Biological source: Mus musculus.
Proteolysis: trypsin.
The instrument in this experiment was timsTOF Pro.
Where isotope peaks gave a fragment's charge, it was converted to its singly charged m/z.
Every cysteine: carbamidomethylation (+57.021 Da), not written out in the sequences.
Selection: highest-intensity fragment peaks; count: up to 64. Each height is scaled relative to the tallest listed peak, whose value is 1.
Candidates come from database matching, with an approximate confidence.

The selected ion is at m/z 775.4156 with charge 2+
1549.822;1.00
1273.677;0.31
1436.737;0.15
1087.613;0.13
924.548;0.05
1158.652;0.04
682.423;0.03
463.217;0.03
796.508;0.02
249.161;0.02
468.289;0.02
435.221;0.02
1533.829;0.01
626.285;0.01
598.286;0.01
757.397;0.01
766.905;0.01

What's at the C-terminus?
Lysine (K).

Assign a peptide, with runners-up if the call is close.
LYDAYELK(hib)HALK
Conf.: probable

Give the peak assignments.
a2: 249.161
a4: 435.221
b4: 463.217
y4: 468.289
a5: 598.286
b5: 626.285
y5: 682.423
prec-NH3++: 766.905
y7: 924.548
y8: 1087.613
y9: 1158.652
y10: 1273.677
y11: 1436.737
prec: 1549.822

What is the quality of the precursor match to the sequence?
Theoretical m/z = 775.4167, thus error = -1.4 ppm.

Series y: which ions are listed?
y4, y5, y7, y8, y9, y10 and y11.

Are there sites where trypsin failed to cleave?
None present.